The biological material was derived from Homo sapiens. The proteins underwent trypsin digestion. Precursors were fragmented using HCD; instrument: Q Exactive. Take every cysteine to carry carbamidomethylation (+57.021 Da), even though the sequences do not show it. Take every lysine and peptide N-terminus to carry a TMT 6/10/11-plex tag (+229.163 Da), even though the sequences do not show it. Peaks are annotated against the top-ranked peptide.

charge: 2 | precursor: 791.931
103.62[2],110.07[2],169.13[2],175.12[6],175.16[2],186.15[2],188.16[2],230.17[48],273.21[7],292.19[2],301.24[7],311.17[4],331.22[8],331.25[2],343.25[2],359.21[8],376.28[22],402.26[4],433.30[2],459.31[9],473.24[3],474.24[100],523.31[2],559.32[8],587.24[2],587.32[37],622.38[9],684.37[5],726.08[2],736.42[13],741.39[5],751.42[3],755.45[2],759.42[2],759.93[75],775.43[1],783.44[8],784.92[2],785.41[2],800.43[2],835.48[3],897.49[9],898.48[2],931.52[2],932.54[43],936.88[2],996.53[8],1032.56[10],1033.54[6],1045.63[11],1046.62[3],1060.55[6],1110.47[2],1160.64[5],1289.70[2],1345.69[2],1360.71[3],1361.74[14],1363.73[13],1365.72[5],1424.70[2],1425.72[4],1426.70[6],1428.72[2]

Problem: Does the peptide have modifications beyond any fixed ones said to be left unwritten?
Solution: Yes: oxidation on M8.

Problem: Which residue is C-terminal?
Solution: Lysine (K).

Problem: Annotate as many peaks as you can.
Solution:
y1: 376.28
y2: 523.31
y4: 800.43
y6: 996.53
b1: 359.21
b2: 474.24
b3: 587.32
b4: 684.37
b5: 783.44
b6: 897.49
b7: 1060.55
y2-CH4SO: 459.31
y3-CH4SO: 622.38
y4-CH4SO: 736.42
y5-CH4SO: 835.48
y6-CH4SO: 932.54
y7-CH4SO: 1045.63
a1: 331.22
a3: 559.32
a5: 755.45
a7: 1032.56
precursor-CH4SO++: 759.93
int. PVN: 311.17
cleaved tag: 230.17

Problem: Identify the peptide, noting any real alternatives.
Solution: EDIPVNYM(ox)K - near certain

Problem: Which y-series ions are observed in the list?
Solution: y1, y2, y4 and y6.

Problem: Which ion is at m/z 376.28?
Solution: m/z 376.28 is identified as y1, representing the last residue (K), charge 1+.

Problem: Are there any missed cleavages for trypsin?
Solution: No.